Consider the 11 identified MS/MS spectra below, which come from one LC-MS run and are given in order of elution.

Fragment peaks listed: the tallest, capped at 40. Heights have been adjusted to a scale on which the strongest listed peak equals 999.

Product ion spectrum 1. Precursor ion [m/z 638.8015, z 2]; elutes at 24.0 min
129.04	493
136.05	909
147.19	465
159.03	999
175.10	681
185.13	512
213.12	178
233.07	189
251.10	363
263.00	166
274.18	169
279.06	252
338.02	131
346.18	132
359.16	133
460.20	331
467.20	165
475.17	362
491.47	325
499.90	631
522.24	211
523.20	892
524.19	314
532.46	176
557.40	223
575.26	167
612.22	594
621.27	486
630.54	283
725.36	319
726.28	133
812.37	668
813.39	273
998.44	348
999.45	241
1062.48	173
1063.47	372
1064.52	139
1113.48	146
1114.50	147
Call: YDWSIHEAQK
Probability: 99%
Error: +0.0 ppm
Identified fragments:
* 129.04 = y1-H2O
* 147.19 = y1
* 159.03 = W immonium
* 251.10 = a2
* 279.06 = b2
* 346.18 = y3
* 475.17 = y4
* 499.90 = y8 2+
* 557.40 = y9 2+
* 612.22 = y5
* 630.54 = p-NH3 2+
* 725.36 = y6
* 726.28 = y6 isotope
* 812.37 = y7
* 813.39 = y7 isotope
* 998.44 = y8
* 999.45 = y8 isotope
* 1113.48 = y9

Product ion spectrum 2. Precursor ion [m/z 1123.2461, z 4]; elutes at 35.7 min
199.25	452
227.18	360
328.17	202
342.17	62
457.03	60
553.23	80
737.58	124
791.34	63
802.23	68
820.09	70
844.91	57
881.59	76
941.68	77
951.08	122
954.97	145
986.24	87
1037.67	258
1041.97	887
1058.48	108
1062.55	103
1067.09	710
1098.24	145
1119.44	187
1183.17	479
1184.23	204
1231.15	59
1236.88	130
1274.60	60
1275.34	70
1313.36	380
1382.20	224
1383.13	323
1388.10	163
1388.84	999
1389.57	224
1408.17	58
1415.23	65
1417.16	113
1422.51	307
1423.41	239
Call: LITPEDDETDEVRQSPATQPDEDFSSNHENSSQHTTYNR
Probability: 90%
Error: +2.3 ppm
Identified fragments:
* 199.25 = a2
* 227.18 = b2
* 328.17 = b3
* 553.23 = y4
* 737.58 = y12 2+
* 791.34 = y6
* 881.59 = y15 2+
* 954.97 = y16 2+
* 1183.17 = y20 2+
* 1274.60 = y33 3+
* 1313.36 = b35 3+ or y34 3+

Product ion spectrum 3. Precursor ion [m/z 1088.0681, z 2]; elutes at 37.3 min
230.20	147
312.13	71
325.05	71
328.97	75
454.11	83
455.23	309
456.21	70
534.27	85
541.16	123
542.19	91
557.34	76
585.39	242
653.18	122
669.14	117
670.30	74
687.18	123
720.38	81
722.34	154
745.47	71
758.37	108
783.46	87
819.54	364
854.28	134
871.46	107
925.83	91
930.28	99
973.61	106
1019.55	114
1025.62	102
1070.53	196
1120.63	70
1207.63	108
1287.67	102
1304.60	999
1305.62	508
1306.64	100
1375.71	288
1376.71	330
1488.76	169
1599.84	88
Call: ISEQTQLAPSTAEPHPVLEK
Probability: 90%
Error: -0.1 ppm
Identified fragments:
* 312.13 = b3-H2O
* 541.16 = b5-H2O
* 585.39 = y5
* 653.18 = y12 2+
* 687.18 = b6
* 722.34 = y6
* 783.46 = b7-NH3
* 819.54 = y7
* 854.28 = b8-NH3
* 871.46 = b8
* 1019.55 = y9
* 1120.63 = y10
* 1207.63 = y11
* 1287.67 = y12-NH3
* 1304.60 = y12
* 1305.62 = y12 isotope
* 1375.71 = y13
* 1488.76 = y14
* 1599.84 = y15-NH3

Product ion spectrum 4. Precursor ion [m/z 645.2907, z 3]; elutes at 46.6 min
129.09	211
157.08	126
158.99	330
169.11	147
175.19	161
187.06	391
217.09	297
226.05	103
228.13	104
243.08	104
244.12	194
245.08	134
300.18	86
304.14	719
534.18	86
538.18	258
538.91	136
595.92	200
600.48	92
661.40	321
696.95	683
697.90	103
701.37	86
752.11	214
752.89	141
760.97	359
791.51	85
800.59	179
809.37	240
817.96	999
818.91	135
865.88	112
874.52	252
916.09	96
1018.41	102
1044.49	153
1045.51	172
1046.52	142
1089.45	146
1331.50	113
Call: DALNQAMDEEIERDER
Probability: 99%
Error: +1.0 ppm
Identified fragments:
* 157.08 = y1-H2O
* 158.99 = a2
* 169.11 = b2-H2O
* 175.19 = y1
* 187.06 = b2
* 300.18 = b3
* 304.14 = y2
* 538.18 = y8 2+
* 595.92 = y9 2+
* 661.40 = y10 2+
* 696.95 = y11 2+
* 760.97 = y12 2+
* 817.96 = y13 2+
* 874.52 = y14 2+

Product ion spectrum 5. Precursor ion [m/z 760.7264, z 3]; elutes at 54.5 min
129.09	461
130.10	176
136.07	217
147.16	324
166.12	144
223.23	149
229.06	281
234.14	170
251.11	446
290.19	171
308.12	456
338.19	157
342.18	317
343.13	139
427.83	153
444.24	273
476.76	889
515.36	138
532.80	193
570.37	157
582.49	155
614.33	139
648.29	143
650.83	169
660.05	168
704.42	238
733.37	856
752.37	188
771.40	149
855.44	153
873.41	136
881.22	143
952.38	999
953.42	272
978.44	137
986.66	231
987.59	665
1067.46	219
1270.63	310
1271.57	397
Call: GLHPDSVDKDVMNTAIQQAIK
Probability: 90%
Error: -0.3 ppm
Identified fragments:
* 129.09 = y1-H2O
* 147.16 = y1
* 166.12 = y3 2+
* 290.19 = b3-H2O
* 308.12 = b3
* 532.80 = b10 2+
* 570.37 = y5-NH3
* 582.49 = b11 2+
* 648.29 = b12 2+
* 650.83 = b18 3+
* 771.40 = y7
* 855.44 = y8-NH3
* 881.22 = y16 2+
* 986.66 = y9
* 1067.46 = b20 2+

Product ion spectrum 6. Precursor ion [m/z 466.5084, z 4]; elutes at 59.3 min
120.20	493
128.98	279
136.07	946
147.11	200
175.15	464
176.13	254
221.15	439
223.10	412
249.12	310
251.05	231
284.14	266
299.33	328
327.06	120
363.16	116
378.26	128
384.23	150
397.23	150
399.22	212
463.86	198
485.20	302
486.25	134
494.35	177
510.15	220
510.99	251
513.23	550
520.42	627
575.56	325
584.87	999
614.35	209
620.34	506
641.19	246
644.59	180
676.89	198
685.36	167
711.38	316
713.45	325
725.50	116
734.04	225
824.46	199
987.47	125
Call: IRNELSYYLTNVLHK
Probability: 99%
Error: -0.3 ppm
Identified fragments:
* 128.98 = y1-H2O
* 136.07 = Y immonium
* 147.11 = y1
* 284.14 = y2
* 384.23 = b3
* 397.23 = y3
* 494.35 = y8 2+
* 513.23 = b4
* 520.42 = b8 2+
* 575.56 = y9 2+
* 685.36 = a6
* 711.38 = y6
* 713.45 = b6
* 734.04 = b12 2+
* 824.46 = y7
* 987.47 = y8

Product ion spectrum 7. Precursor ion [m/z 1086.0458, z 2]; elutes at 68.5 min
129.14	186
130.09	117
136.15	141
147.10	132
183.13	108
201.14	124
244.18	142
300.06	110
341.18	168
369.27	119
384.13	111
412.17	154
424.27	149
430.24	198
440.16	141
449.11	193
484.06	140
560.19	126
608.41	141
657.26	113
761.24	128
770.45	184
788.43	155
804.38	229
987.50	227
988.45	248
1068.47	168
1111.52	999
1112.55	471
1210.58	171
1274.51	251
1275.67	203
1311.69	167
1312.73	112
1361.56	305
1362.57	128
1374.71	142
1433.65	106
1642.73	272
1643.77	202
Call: AEVSAAPLASPEEDPVALYNK
Probability: 90%
Error: -1.1 ppm
From protein: Bifunctional glutamate/proline--tRNA ligase (eprs1.L, A0A8J1KP01)
Taxon: Xenopus laevis
Identified fragments:
* 136.15 = Y immonium
* 147.10 = y1
* 183.13 = b2-H2O
* 201.14 = b2
* 300.06 = b3
* 424.27 = y3
* 430.24 = a5
* 440.16 = b5-H2O
* 608.41 = y5
* 804.38 = y7
* 1274.51 = y11
* 1275.67 = y11 isotope
* 1361.56 = y12
* 1362.57 = y12 isotope
* 1642.73 = y15
* 1643.77 = y15 isotope

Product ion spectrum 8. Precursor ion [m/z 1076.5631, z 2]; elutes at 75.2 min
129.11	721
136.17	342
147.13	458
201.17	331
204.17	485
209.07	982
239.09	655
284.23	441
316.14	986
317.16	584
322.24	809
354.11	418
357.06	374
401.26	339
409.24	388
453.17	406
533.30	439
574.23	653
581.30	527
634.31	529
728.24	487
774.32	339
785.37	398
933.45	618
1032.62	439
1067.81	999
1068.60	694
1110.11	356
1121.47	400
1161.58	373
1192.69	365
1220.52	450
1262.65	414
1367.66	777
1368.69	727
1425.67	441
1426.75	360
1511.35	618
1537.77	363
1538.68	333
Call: LSDIGEGITEVTVKDWYVK
Probability: 90%
Error: +0.8 ppm
Identified fragments:
* 129.11 = y1-H2O
* 136.17 = Y immonium
* 147.13 = y1
* 201.17 = b2
* 316.14 = b3
* 409.24 = y3
* 785.37 = b8
* 1067.81 = p-H2O 2+
* 1367.66 = y11
* 1368.69 = y11 isotope
* 1537.77 = y13
* 1538.68 = y13 isotope

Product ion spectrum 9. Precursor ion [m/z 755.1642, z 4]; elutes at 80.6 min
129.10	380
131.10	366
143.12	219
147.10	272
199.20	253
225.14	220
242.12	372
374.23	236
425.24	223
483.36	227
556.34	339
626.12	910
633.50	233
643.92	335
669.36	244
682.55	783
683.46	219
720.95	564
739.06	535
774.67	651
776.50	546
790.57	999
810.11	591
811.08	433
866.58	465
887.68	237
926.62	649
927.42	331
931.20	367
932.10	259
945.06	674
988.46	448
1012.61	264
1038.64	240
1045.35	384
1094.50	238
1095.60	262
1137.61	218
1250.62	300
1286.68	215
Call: LQDGGSKGVDSLELAALLGVEHQQVVGAVK
Probability: 90%
Error: +2.8 ppm
From protein: Phenylalanine--tRNA ligase alpha subunit A (farsa-a, Q6AZG6)
Taxon: Xenopus laevis
Identified fragments:
* 129.10 = y1-H2O
* 147.10 = y1
* 225.14 = b2-NH3
* 242.12 = b2
* 374.23 = y4
* 483.36 = y9 2+
* 626.12 = y12 2+
* 643.92 = b13 2+
* 669.36 = b7-NH3
* 682.55 = y13 2+ or y7-H2O
* 739.06 = y14 2+
* 774.67 = y15 2+
* 810.11 = y16 2+
* 866.58 = y17 2+
* 931.20 = y18 2+
* 1094.50 = y10
* 1095.60 = b22 2+
* 1250.62 = y12
* 1286.68 = b13

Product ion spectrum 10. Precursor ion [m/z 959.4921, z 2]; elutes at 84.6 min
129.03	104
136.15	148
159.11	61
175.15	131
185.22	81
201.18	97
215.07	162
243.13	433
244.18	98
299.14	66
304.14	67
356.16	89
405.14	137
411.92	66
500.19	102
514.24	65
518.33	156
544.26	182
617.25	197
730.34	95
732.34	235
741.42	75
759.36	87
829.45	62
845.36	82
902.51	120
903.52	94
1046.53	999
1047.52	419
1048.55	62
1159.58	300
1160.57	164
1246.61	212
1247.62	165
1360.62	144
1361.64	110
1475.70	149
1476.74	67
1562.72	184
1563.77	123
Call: LELSDNSISGGLDVLTER
Probability: 99%
Error: +0.3 ppm
Identified fragments:
* 175.15 = y1
* 215.07 = a2
* 243.13 = b2
* 304.14 = y2
* 356.16 = b3
* 405.14 = y3
* 500.19 = y4-H2O
* 518.33 = y4
* 617.25 = y5
* 732.34 = y6
* 741.42 = b7-H2O
* 759.36 = b7
* 829.45 = y16-H2O 2+
* 845.36 = y7
* 902.51 = y8
* 1046.53 = y10
* 1047.52 = y10 isotope
* 1159.58 = y11
* 1160.57 = y11 isotope
* 1246.61 = y12
* 1247.62 = y12 isotope
* 1360.62 = y13
* 1361.64 = y13 isotope
* 1475.70 = y14
* 1476.74 = y14 isotope
* 1562.72 = y15
* 1563.77 = y15 isotope

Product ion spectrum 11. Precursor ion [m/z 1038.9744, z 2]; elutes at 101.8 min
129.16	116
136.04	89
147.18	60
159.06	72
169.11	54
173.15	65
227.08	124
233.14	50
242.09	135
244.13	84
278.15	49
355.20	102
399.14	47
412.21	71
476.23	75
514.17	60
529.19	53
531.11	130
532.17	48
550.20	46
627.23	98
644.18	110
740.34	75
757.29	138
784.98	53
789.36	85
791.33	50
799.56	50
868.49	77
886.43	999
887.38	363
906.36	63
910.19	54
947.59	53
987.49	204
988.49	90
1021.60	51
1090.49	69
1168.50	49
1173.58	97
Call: [Acetyl]-ALQGDDDFWTPPSESELK
Probability: 99%
Error: +0.9 ppm
Identified fragments:
* 129.16 = y1-H2O
* 147.18 = y1
* 159.06 = W immonium
* 227.08 = b2
* 242.09 = y2-H2O
* 355.20 = b3
* 412.21 = b4
* 476.23 = y4
* 740.34 = b7-NH3
* 757.29 = b7
* 789.36 = y7
* 868.49 = y8-H2O
* 886.43 = y8
* 887.38 = y8 isotope
* 987.49 = y9
* 988.49 = y9 isotope
* 1090.49 = b9
* 1173.58 = y10

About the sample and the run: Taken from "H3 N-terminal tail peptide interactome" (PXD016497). The specimen is from Xenopus laevis. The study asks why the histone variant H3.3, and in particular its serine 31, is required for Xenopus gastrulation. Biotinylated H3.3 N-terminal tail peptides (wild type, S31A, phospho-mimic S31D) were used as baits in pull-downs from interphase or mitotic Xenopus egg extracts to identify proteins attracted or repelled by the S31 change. Sample conditions: material: egg extract; extract: biotinylated H3.3 N-terminal tail peptide pull-down, streptavidin beads. Proteins were subjected to digestion with trypsin. Instrument used: Orbitrap Fusion. Fragmentation used: HCD. Expect fragment mass errors of up to 0.5 m/z.